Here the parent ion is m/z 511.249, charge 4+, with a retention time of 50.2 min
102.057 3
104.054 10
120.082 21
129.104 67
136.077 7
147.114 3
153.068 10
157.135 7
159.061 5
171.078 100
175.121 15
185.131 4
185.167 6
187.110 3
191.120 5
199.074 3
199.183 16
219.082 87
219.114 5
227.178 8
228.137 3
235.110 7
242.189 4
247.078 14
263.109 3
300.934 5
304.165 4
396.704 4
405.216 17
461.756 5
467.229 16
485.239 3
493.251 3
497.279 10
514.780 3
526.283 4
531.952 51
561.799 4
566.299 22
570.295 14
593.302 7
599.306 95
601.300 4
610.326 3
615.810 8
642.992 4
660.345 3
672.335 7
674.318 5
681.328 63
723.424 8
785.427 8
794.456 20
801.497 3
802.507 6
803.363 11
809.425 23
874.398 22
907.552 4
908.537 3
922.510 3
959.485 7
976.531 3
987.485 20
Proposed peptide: DMSDSRVEEALKDVYER - 99%
Modified residues: none
Elemental formula: C84H136N24O33S
Calculated mass: 2040.9422 Da
Intensity explained: 53%
Bonds covered: 13 of 16
Neutral mass: 2040.967 Da
Order taken from the database: S5-E8
Annotation: imm(E) at 102.06 | imm(M) at 104.05 | imm(Y) at 136.08 | internal AL-CO at 157.14 | y1 at 175.12 | internal AL at 185.13 | a2 at 219.08 | internal LK at 242.19 | b2 at 247.08 | y2 at 304.17 | y6-NH3++ at 396.70 | y6++ at 405.22 | y7++ at 461.76 | y3 at 467.23 | y8++ at 497.28 | y13+++ at 531.95 | y9++ at 561.80 | y4 at 566.30 | y14+++ at 570.30 | y15+++ at 599.31 | y16+++ at 642.99 | y5 at 681.33 | y6 at 809.43 | y7 at 922.51

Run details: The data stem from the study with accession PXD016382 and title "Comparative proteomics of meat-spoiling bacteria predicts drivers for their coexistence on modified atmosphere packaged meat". Cells lysed in 8 M urea by bead beating, reduced (DTT), alkylated (chloroacetamide), trypsin digested, desalted; nanoLC C18 50 min gradient on Q Exactive HF-X, DDA, HCD, positive mode, label-free quantification. The sample: material: bacterial cells; medium: meat simulation medium; time: exponential growth phase. Protease: trypsin. MS/MS on Q Exactive HF-X, fragmentation by HCD.